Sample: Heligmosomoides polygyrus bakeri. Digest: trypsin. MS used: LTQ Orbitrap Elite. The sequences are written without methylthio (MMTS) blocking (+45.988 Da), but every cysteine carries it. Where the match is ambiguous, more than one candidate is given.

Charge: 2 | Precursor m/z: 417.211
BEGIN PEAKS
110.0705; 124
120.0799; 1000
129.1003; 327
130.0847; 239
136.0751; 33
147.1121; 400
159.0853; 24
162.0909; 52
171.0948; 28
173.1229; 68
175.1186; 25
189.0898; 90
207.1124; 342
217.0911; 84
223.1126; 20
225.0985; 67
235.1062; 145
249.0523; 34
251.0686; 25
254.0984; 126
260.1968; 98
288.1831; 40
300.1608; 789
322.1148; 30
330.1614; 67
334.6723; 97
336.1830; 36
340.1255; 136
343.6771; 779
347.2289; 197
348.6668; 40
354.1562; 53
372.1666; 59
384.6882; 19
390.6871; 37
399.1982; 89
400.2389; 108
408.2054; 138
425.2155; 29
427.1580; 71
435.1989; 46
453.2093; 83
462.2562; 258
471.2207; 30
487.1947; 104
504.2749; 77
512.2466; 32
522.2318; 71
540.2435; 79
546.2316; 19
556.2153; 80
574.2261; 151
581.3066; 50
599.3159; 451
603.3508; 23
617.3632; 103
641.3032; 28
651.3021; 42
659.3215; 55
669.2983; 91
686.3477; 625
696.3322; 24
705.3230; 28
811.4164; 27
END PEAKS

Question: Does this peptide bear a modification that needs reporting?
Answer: No, none.

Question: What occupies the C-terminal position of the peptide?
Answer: K, that is, lysine.

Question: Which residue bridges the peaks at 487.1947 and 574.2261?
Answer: Subtraction gives 87.0314, which matches the residue mass of serine (S) (87.0320).

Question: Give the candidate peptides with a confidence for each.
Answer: FSHDSLK (0.99)

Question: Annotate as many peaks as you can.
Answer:
110.0705 imm. H
120.0799 imm. F
130.0847 y(1)-NH3
147.1121 y(1)
207.1124 a(2)
225.0985 int(SH)
235.1062 b(2)
260.1968 y(2)
300.1608 y(5)^2
322.1148 int(SHD-H2O)
334.6723 y(6)-H2O^2
340.1255 int(SHD)
343.6771 y(6)^2
347.2289 y(3)
354.1562 b(3)-H2O
372.1666 b(3)
408.2054 p-H2O^2
427.1580 int(SHDS)
453.2093 int(HDSL)
462.2562 y(4)
487.1947 b(4)
546.2316 a(5)
556.2153 b(5)-H2O
574.2261 b(5)
581.3066 y(5)-H2O
599.3159 y(5)
669.2983 b(6)-H2O
686.3477 y(6)